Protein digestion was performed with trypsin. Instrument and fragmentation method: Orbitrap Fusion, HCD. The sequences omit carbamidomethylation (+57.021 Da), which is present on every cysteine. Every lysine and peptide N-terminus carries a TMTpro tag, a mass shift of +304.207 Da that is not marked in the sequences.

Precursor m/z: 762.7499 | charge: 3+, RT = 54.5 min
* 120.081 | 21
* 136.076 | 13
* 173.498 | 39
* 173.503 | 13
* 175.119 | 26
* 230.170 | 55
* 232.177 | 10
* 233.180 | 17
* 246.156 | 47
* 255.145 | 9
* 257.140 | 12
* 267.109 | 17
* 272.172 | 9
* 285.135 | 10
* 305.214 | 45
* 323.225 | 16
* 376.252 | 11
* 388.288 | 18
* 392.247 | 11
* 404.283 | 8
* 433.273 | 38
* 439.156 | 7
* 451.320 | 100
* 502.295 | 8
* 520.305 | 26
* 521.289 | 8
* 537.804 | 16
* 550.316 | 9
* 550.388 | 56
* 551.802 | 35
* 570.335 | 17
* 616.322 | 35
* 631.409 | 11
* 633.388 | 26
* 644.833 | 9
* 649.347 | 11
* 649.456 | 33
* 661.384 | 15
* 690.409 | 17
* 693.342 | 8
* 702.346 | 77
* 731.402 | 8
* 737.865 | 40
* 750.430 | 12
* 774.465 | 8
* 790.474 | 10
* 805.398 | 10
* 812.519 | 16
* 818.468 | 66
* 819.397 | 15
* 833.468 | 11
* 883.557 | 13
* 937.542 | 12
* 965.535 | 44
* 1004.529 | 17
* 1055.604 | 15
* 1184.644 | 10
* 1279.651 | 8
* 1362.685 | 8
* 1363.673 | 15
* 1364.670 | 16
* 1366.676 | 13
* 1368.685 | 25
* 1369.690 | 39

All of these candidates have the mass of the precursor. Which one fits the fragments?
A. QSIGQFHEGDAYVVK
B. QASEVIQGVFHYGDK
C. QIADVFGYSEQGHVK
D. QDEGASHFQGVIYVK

Option: A; peptide: QSIGQFHEGDAYVVK. Matched b and y ion counts: 19 for A, 2 for B, 3 for C and 4 for D.

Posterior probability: 99%
Peak identities: {"y1": 451.320, "b10²⁺": 702.346, "b5": 818.468, "y2": 550.388, "whole tag": 305.214, "b6": 965.535, "b11²⁺": 737.865, "b1": 433.273, "b7²⁺": 551.802, "b8²⁺": 616.322, "y3": 649.456, "b3": 633.388, "b2": 520.305, "imm(F)": 120.081, "b4": 690.409, "int. HE": 267.109, "y4": 812.519, "b12²⁺": 819.397, "y7": 1055.604, "imm(Y)": 136.076, "y5": 883.557, "a6": 937.542, "int. FH-CO": 257.140, "int. FH": 285.135, "a5": 790.474, "y8": 1184.644, "b9²⁺": 644.833, "b2-H2O": 502.295, "b10-H2O²⁺": 693.342, "int. HEGD": 439.156}